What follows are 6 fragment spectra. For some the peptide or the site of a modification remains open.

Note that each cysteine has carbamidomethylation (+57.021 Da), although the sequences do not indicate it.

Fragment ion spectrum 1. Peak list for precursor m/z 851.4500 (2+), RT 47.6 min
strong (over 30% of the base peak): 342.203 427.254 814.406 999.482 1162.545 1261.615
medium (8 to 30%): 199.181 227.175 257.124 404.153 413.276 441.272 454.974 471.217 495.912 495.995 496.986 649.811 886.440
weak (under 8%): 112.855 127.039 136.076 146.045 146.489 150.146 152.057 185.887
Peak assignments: 999.482 -> y7; 1162.545 -> y8 +Y; 1261.615 -> y9 +V; 227.175 -> b2 +LL; 441.272 -> b4 +VD; 199.181 -> a2; 413.276 -> a4; 427.254 -> internal-LVDV; 136.076 -> immonium Y
First choice: LLVDVYLVWCHER
Probability: 85%
Next best: other [15%]
Calculated monoisotopic mass: 1700.8708 Da
Backbone bonds with an ion: 4 of 12

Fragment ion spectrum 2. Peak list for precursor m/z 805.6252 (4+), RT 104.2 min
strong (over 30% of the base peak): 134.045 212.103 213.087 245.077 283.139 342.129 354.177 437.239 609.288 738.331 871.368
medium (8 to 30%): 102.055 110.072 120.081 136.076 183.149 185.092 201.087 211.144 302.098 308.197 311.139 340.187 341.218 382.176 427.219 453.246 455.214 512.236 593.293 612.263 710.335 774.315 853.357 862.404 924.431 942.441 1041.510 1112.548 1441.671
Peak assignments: 134.045 -> y1 +D; 774.315 -> y7; 871.368 -> y8 +P; 341.218 -> b4; 942.441 -> b9; 1041.510 -> b10 +V; 1112.548 -> b11 +A; 1441.671 -> b14 +AEE; 245.077 -> y2-H2O; 853.357 -> y8-H2O; 924.431 -> b9-H2O; 283.139 -> internal-PNA; 302.098 -> internal-EGD; 308.197 -> internal-IPP; 340.187 -> internal-EIP; 342.129 -> internal-PDE; 354.177 -> internal-PNAA; 437.239 -> internal-EIPP; 453.246 -> internal-PNAAV; 455.214 -> internal-PDEI; 512.236 -> internal-PLEGD; 609.288 -> internal-PPLEGD; 102.055 -> immonium E
First choice: LGLGIDEDEVAAEEPNAAVPDEIPPLEGDED with an M+1 precursor
Probability: 90%
Next best: none found
Calculated monoisotopic mass: 3217.4674 Da
Backbone bonds with an ion: 8 of 30

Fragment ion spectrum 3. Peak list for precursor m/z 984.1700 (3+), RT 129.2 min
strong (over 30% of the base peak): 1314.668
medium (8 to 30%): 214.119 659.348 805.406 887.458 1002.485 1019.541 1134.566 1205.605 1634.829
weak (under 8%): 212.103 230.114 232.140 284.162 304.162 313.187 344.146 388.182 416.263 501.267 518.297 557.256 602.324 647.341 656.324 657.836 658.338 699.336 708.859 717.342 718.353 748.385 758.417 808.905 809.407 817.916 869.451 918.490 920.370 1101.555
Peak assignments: 304.162 -> y2 +ER; 518.297 -> y4 +TL; 647.341 -> y5 +E; 748.385 -> y6 +T; 805.406 -> y7 +G; 918.490 -> y8 +I; 1019.541 -> y9 +T; 1134.566 -> y10 +D; 1205.605 -> y11 +A; 1634.829 -> y15; 817.916 -> y15++; 758.417 -> b13++; 501.267 -> y4-NH3; 708.859 -> y13-H2O++; 808.905 -> y15-H2O++; 809.407 -> y15-NH3++; 212.103 -> internal-TQ-H2O; 230.114 -> internal-TQ; 388.182 -> internal-STQA
First choice: ERTIIVSMWAKISTQADTIGTETLER with an M+1 precursor
Probability: 80%
Next best: ERTIIVSMWAKISTQ(deam)ADTIGTETLER [10%]
Either deamidation, or the instrument picked a heavier isotope.

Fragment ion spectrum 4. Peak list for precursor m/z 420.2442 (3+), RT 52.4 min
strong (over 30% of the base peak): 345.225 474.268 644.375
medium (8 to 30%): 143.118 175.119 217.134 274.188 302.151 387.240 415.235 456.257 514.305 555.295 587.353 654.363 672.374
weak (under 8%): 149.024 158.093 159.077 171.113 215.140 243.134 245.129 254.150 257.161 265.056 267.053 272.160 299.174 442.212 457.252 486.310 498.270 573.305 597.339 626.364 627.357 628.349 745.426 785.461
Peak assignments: 175.119 -> y1 +R; 274.188 -> y2 +V; 345.225 -> y3 +A; 474.268 -> y4 +E; 587.353 -> y5 +L; 644.375 -> y6 +G; 745.426 -> y7 +T; 245.129 -> b2 +PF; 302.151 -> b3 +G; 415.235 -> b4 +L; 514.305 -> b5 +V; 672.374 -> b7 +TG; 785.461 -> b8 +L; 158.093 -> y1-NH3; 257.161 -> y2-NH3; 456.257 -> y4-H2O; 626.364 -> y6-H2O; 597.339 -> b6-H2O; 654.363 -> b7-H2O; 217.134 -> a2; 387.240 -> a4; 486.310 -> a5; 143.118 -> internal-GL-CO; 159.077 -> internal-TG; 171.113 -> internal-GL; 215.140 -> internal-LE-CO; 243.134 -> internal-LE; 254.150 -> internal-TGL-H2O; 272.160 -> internal-TGL
First choice: PFGLVTGLEAVR
Probability: 99%
Next best: none found
Calculated monoisotopic mass: 1257.7081 Da
Backbone bonds with an ion: 10 of 11

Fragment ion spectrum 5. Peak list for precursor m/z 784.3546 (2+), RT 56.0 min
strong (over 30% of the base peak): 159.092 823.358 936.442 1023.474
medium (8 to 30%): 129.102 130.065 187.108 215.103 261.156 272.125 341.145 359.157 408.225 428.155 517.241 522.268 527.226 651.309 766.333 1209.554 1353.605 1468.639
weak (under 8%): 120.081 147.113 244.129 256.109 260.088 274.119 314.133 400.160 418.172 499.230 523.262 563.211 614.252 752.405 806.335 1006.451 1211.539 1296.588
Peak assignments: 147.113 -> y1 +K; 261.156 -> y2 +N; 408.225 -> y3 +F; 522.268 -> y4 +N; 651.309 -> y5 +E; 766.333 -> y6 +D; 823.358 -> y7 +G; 936.442 -> y8 +I; 1023.474 -> y9 +S; 1209.554 -> y10 +W; 1296.588 -> y11 +S; 1353.605 -> y12 +G; 1468.639 -> y13 +D; 215.103 -> b2 +VD; 272.125 -> b3 +G; 359.157 -> b4 +S; 129.102 -> y1-H2O; 806.335 -> y7-NH3; 1006.451 -> y9-NH3; 341.145 -> b4-H2O; 527.226 -> b5-H2O; 614.252 -> b6-H2O; 187.108 -> a2; 244.129 -> a3; 256.109 -> internal-SW-H2O; 260.088 -> internal-DGS; 274.119 -> internal-SW; 418.172 -> internal-GSWS; 120.081 -> immonium F; 159.092 -> immonium W
First choice: VDGSWSIGDENFNK
Probability: 99%
Next best: none found
Calculated monoisotopic mass: 1566.6951 Da
Backbone bonds with an ion: 13 of 13

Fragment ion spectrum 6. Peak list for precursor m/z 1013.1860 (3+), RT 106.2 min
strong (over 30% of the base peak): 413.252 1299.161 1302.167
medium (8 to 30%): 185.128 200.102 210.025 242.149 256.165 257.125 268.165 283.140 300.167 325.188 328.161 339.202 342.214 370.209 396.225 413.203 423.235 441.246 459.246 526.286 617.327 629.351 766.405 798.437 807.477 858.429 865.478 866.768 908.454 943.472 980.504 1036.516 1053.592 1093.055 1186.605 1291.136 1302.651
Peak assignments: 459.246 -> y3 +HFR; 629.351 -> y5 +GI; 766.405 -> y6 +H; 865.478 -> y7 +V; 980.504 -> y8 +D; 858.429 -> y16++; 943.472 -> y18++ +AV; 1036.516 -> y19++ +W; 1093.055 -> y20++ +I; 1299.161 -> y24++; 200.102 -> b3 +AAG; 328.161 -> b5 +AG; 441.246 -> b6 +L; 423.235 -> b6-H2O; 300.167 -> a5; 413.252 -> a6; 242.149 -> internal-AGL; 257.125 -> internal-AGAG; 268.165 -> internal-GLP; 339.202 -> internal-AGLP; 413.203 -> internal-PESV; 526.286 -> internal-PESVI
First choice: AAGAGLPESVIWAVNAGGEAHVDVHGIHFR
Probability: 90%
Next best: none found
Calculated monoisotopic mass: 3036.5318 Da
Backbone bonds with an ion: 12 of 29

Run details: Source species: Homo sapiens. Fragmentation = HCD.